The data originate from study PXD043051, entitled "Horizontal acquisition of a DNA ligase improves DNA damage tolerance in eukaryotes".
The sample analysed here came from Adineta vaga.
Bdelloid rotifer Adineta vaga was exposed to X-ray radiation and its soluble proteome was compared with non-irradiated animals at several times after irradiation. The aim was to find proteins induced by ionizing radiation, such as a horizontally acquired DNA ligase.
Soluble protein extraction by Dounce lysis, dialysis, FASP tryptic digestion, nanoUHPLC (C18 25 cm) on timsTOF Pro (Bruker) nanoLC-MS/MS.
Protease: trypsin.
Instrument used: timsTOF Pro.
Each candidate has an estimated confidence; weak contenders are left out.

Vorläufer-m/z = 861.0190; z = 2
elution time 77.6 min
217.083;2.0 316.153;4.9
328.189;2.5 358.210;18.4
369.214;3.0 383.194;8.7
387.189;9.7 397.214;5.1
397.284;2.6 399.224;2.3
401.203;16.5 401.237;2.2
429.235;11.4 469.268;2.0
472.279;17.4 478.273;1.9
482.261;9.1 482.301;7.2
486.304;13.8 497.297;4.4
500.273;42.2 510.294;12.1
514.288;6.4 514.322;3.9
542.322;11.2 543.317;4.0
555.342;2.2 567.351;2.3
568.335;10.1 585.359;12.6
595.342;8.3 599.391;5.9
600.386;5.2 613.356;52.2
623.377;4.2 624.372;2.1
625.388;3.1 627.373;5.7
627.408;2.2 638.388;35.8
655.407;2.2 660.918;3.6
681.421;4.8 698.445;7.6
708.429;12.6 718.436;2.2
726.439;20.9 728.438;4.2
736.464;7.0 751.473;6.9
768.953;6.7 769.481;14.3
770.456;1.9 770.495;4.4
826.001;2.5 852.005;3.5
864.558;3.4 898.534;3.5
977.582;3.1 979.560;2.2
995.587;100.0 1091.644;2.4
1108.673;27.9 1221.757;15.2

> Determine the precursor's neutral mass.
That works out to 1720.023 Da: (m/z − 1.00728) × 2.

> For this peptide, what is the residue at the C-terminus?
K (lysine).

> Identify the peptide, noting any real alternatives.
ALTDVLLPQ[+0.9840]GLLKPNK
Conf.: 0.99

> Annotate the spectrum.
217.083 [int(TD)], 316.153 [int(TDV)], 328.189 [int(DVL)], 358.210 [y3], 383.194 [b4-18], 401.203 [b4], 429.235 [int(LTDV)], 472.279 [a5], 482.261 [b5-18], 486.304 [y4], 500.273 [b5], 510.294 [int(PQ[+0.9840]GLL)], 585.359 [a6], 595.342 [b6-18], 599.391 [y5], 613.356 [b6], 638.388 [int(PQ[+0.9840]GLLK)], 660.918 [y12^2], 698.445 [a7], 708.429 [b7-18], 718.436 [y13^2], 726.439 [b7], 768.953 [y14^2], 852.005 [prec-18^2], 898.534 [y8], 995.587 [y9], 1091.644 [y10-17], 1108.673 [y10], 1221.757 [y11]

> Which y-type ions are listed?
y3, y4, y5, y8, y9, y10, y11, y12, y13 and y14.

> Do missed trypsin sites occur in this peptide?
None were missed.

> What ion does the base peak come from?
At m/z 995.587 the ion is y9, which denotes the last 9 residues (PQGLLKPNK), charge 1+.